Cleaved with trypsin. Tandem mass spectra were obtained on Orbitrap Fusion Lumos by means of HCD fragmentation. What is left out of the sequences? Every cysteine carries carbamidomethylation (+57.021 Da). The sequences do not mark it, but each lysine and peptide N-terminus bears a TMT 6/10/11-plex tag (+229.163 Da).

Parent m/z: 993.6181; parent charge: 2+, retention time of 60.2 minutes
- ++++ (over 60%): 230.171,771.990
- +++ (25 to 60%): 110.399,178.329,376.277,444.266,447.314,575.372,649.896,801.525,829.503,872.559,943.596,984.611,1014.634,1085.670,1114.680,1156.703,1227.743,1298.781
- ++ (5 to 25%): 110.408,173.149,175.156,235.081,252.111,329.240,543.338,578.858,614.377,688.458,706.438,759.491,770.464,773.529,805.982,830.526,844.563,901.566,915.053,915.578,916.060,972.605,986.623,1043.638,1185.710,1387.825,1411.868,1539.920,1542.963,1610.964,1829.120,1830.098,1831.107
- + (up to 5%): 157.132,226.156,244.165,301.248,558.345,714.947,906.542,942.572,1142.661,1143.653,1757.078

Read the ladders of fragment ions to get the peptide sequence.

The precursor sits at m/z 993.6181 with charge 2+, so the neutral mass is 1985.222 Da.

y series, C-terminal residue first, counted from water plus a proton (19.018):
y1 376.277: +357.259 = K(+229.16)
y2 447.314: +71.037 = A
y3 575.372: +128.058 = Q
y4 688.458: +113.086 = L/I
y5 759.491: +71.033 = A
y6 830.526: +71.035 = A
y7 901.566: +71.040 = A
y8 972.605: +71.039 = A
y9 1043.638: +71.033 = A
y10 1114.680: +71.042 = A
y11 1185.710: +71.030 = A
y12 1542.963: +357.253 = K(+229.16)
Last y ion to MH+: 443.27 = a gap (could be D + V, after taking off the terminal +229.16, in either order)

b series, N-terminal residue first, counted from a proton (1.007):
b1 329.240: +328.233 = V with the terminal +229.16
b2 444.266: +115.026 = D
b3 801.525: +357.259 = K(+229.16)
b4 872.559: +71.034 = A
b5 943.596: +71.037 = A
b6 1014.634: +71.038 = A
b7 1085.670: +71.036 = A
b8 1156.703: +71.033 = A
b9 1227.743: +71.040 = A
b10 1298.781: +71.038 = A
b11 1411.868: +113.087 = L/I
b12 1539.920: +128.052 = Q
b13 1610.964: +71.044 = A
From the final b ion to the full peptide (MH+, water subtracted): 357.25 = K(+229.16)

The peptide assignment is VDKAAAAAAALQAK, for which the calculated mass is 1985.224 Da. Caveat: nothing in these steps tells L from I.

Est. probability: 0.99
Annotation: intact tag (230.171), a1 (301.248), b1 (329.240), y1 (376.277), b2 (444.266), y2 (447.314), b7++ (543.338), y3-NH3 (558.345), y3 (575.372), b8++ (578.858), b9++ (614.377), b10++ (649.896), y4 (688.458), b11++ (706.438), y5 (759.491), b12++ (770.464), y12++ (771.990), a3 (773.529), b3 (801.525), b13++ (805.982), y13++ (829.503), y6 (830.526), a4 (844.563), b4 (872.559), y7 (901.566), b5 (943.596), y8 (972.605), precursor-H2O++ (984.611), b6 (1014.634), y9 (1043.638), b7 (1085.670), y10 (1114.680), b8 (1156.703), y11 (1185.710), b9 (1227.743), b10 (1298.781), b11 (1411.868), b12 (1539.920), y12 (1542.963), b13 (1610.964)